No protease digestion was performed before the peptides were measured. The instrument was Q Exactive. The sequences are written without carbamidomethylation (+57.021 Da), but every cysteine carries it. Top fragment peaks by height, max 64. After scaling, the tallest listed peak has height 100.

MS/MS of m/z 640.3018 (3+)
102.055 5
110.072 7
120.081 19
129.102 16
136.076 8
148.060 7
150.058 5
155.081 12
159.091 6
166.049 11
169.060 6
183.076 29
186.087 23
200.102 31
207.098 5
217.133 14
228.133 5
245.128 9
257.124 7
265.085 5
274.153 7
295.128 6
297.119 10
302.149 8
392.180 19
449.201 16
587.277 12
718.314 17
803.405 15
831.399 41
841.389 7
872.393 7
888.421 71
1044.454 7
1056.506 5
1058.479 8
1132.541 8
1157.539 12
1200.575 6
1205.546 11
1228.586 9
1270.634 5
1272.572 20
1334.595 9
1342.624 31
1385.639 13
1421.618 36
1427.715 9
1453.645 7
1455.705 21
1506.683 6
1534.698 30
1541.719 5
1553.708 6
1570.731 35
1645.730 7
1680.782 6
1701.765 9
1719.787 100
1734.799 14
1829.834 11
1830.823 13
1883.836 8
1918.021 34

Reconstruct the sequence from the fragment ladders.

In neutral form, the 3+ precursor at m/z 640.3018 has a mass of 1917.884 Da.

y series | from C-terminus | start H2O + H+ (19.018):
y1 150.058: +131.040 = M
y2 265.085: +115.027 = D
y(n) 872.393: +607.308 = an unassigned stretch
y(n) 1058.479: +186.086 = W
y(n) 1205.546: +147.067 = F
y(n) 1334.595: +129.049 = E
y(n) 1421.618: +87.023 = S
y(n) 1534.698: +113.080 = L/I
y(n) 1719.787: +185.089 = possibly A + N, or G + Q (order not shown)
The last y ion falls 199.10 short of MH+, which corresponds to possibly A + Q (order not shown)

b ladder (N-terminus first), start = proton (1.007):
b2 200.102: +199.095 = possibly A + Q (order not shown)
b3 257.124: +57.022 = G
b(n) 1541.719: +1284.595 = an unassigned stretch
From the last b ion up to MH+ less water: 359.16 = an unassigned stretch

Across the two ladders, b 257.124 to the complement of y 1534.698: 128.08 = Q
Across the two ladders, b 1541.719 to the complement of y 872.393: 494.21 = an unassigned stretch
Across the two ladders, b 1541.719 to the complement of y 265.085: 113.09 = L/I

Putting the steps together: [199.095 Da]GQLSEFW[494.21 Da]LDM. This is not a full sequence. L stands for leucine or isoleucine, which have the same mass.

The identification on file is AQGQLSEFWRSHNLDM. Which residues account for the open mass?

Gap 199.095 -> AQ (199.096)
Gap 494.21 -> RSHN (494.235)
Calculated mass 1917.879 Da; observed 1917.884 Da.

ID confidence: very strong
What each peak is:
immonium E: 102.055
immonium H: 110.072
immonium F: 120.081
y1: 150.058
immonium W: 159.091
b2-NH3: 183.076
b2: 200.102
b3: 257.124
y2: 265.085
y7: 872.393
y8: 1058.479
y9: 1205.546
y10: 1334.595
y11: 1421.618
y12: 1534.698
b13: 1541.719
y13-NH3: 1645.730
y14-H2O: 1701.765
y14: 1719.787
y15-H2O: 1829.834
y15-NH3: 1830.823